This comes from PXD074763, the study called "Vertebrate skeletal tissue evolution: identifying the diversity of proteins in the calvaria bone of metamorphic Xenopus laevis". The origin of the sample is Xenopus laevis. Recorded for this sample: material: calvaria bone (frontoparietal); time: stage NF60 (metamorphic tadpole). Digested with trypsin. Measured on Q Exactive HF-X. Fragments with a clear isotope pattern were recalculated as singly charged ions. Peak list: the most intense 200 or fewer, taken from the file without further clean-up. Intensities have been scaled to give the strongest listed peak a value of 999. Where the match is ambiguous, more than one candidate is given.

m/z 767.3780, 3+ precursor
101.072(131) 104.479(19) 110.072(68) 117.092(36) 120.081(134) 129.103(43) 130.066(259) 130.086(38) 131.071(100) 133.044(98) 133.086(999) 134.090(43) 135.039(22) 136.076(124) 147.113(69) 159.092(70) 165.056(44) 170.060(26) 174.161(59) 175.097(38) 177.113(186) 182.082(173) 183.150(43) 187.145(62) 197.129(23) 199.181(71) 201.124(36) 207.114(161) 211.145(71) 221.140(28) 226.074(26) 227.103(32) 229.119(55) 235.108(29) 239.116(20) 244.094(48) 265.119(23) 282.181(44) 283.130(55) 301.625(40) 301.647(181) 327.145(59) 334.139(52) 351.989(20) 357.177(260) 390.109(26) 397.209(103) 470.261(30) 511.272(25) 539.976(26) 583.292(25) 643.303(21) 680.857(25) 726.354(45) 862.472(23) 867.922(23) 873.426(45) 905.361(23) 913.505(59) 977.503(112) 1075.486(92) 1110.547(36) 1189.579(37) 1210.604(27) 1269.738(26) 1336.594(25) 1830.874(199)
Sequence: IDQLPIADVM[Oxidation]ISDFGEQHQK 0.90
Formula: C100H158N26O34S; Mass error: -1.4 ppm; Explained intensity: 27%; Backbone bonds with an ion: 7 of 19; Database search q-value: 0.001; Stretches of unproven order: I1-D2, P5-I11, S12-D13, G15-Q19
Identified fragments: imm Q (101.072) | imm H (110.072) | imm F (120.081) | y(1)-H2O (129.103) | y(1)-NH3 (130.086) | y(1) (147.113) | a(2) (201.124) | b(2) (229.119) | int(PIA) (282.181) | int(FGE) (334.139) | b(3) (357.177) | int(PIAD) (397.209) | b(4) (470.261) | y(6) (726.354) | y(7) (873.426) | y(9) (1075.486) | y(16) (1830.874)